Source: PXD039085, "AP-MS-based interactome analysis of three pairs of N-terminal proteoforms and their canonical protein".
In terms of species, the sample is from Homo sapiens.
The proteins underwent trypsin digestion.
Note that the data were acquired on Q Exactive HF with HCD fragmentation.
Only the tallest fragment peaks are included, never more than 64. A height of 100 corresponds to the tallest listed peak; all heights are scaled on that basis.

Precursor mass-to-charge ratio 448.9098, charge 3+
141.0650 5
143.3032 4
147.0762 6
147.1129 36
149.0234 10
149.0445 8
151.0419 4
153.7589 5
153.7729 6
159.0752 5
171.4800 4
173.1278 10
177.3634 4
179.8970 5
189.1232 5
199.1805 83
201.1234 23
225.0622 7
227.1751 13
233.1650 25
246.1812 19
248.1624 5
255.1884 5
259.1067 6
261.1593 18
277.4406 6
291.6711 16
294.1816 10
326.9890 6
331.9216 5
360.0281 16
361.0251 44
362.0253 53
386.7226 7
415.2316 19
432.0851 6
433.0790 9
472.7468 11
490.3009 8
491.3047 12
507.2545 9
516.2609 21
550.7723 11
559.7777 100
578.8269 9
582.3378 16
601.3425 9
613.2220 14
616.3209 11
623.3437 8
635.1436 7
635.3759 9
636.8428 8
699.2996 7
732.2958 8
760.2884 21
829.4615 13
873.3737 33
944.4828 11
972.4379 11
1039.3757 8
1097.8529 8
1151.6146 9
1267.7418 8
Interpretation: LISSDGHEFIVK [99%]
Modifications: none
Elemental formula: C61H97N15O19
Mass error: -0.7 ppm
Explained intensity: 49%
Bond coverage: 8 of 11
From protein: Elongin-C (ELOC, Q15369)
Position in protein: 21-32
Precursor neutral mass: 1343.708 Da
Annotated peaks:
* 147.1129 = y1
* 246.1812 = y2
* 635.3759 = y5
* 386.7226 = y6^2+
* 829.4615 = y7
* 415.2316 = y7^2+
* 944.4828 = y8
* 472.7468 = y8^2+
* 559.7777 = y10^2+
* 616.3209 = y11^2+
* 227.1751 = b2
* 516.2609 = b5
* 507.2545 = y9-H2O^2+
* 550.7723 = y10-H2O^2+
* 199.1805 = a2
* 173.1278 = int(IS-CO)
* 201.1234 = int(IS)
* 233.1650 = int(FI-CO)
* 261.1593 = int(FI)